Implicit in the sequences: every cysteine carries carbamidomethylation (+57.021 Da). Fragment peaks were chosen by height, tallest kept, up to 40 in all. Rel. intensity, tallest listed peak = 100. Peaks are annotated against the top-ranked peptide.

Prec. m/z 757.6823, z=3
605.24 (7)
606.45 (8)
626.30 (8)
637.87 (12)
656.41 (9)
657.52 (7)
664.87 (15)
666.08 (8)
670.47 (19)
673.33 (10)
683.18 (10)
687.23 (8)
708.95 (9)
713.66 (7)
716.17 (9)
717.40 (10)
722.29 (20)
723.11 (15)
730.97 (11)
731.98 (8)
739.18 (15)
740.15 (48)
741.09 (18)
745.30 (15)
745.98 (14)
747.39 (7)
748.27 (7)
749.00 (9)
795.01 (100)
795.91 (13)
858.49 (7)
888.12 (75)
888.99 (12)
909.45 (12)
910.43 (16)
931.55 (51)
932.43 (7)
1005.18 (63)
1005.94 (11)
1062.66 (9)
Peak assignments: 717.40 -> y6, 637.87 -> y10 2+, 673.33 -> y11 2+, 795.01 -> y14 2+, 888.12 -> y15 2+, 931.55 -> y16 2+, 1005.18 -> y17 2+, 670.47 -> y17 3+, 1062.66 -> y18 2+, 683.18 -> b5, 740.15 -> b6, 722.29 -> b6-H2O, 708.95 -> y12 2+ or y18 3+, 741.09 -> b6 13C
Top candidate: FDFSWGDAAYHQETLENLK
Confidence: very high
Next best: -
Chemical formula: C104H143N25O33
Monoisotopic mass: 2270.0280 Da
Precursor error: -1.3 ppm
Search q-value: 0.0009
Precursor neutral mass: 2270.025 Da
Stretches of unproven order: D7-A8, Y10-E13, T14-K19

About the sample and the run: The protease here was trypsin. MS/MS fragmentation: CID. Fragment masses are of low resolution, good to about 0.5 m/z.